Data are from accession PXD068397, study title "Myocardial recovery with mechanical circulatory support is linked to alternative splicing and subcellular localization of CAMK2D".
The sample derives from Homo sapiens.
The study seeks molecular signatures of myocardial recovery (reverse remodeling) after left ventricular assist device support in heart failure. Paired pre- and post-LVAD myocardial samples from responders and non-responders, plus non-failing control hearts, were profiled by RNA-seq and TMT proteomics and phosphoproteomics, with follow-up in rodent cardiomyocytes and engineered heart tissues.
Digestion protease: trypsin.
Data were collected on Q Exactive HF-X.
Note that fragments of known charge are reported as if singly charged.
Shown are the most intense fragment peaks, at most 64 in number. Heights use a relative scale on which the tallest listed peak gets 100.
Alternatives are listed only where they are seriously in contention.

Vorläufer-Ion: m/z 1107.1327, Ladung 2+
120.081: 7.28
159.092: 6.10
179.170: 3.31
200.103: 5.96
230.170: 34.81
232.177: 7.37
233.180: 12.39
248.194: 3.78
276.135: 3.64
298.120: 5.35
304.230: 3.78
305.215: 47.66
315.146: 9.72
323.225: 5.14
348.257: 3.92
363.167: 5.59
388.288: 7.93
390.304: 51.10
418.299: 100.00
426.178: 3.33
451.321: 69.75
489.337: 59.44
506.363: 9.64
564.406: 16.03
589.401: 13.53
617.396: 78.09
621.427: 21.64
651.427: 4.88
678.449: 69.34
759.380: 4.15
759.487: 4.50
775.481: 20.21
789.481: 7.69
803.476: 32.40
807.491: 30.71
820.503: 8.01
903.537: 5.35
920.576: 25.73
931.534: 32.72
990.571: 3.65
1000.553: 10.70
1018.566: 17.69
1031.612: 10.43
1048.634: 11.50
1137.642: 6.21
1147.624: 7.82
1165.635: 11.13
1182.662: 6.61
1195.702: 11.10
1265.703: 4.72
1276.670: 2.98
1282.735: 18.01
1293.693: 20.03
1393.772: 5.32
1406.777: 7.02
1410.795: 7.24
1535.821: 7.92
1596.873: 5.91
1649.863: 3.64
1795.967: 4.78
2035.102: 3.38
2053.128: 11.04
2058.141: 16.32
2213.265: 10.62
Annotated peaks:
| m/z | ion |
|---|---|
| 120.081 | imm F |
| 159.092 | imm W |
| 200.103 | internal AQ |
| 276.135 | internal FQ |
| 305.215 | tag ion |
| 315.146 | internal QW |
| 363.167 | internal QSF |
| 390.304 | a1 |
| 418.299 | b1 |
| 451.321 | y1 |
| 489.337 | b2 |
| 564.406 | y2 |
| 589.401 | a3 |
| 617.396 | b3 |
| 621.427 | y3 |
| 678.449 | y4 |
| 775.481 | a4 |
| 789.481 | y5-18 |
| 803.476 | b4 |
| 807.491 | y5 |
| 903.537 | a5 |
| 920.576 | y6 |
| 931.534 | b5 |
| 990.571 | a6 |
| 1000.553 | b6-18 |
| 1018.566 | b6 |
| 1031.612 | y7-17 |
| 1048.634 | y7 |
| 1137.642 | a7 |
| 1147.624 | b7-18 |
| 1165.635 | b7 |
| 1195.702 | y8 |
| 1265.703 | y9-17 |
| 1276.670 | b8-17 |
| 1282.735 | y9 |
| 1293.693 | b8 |
| 1393.772 | y10-17 |
| 1406.777 | b9 |
| 1410.795 | y10 |
| 1535.821 | b10 |
| 1596.873 | y11 |
| 1649.863 | b12 |
| 1795.967 | y13 |
| 2213.265 | precursor |
Potential peptides: {"[TMTpro]-IAQWQSFQLEGGLK[TMTpro]": "99%"}
Error: +0.3 ppm
Intensity explained: 85%
Bond coverage: 13 of 13
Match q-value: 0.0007
Organism: Homo sapiens
Order not fixed by the main ion series: none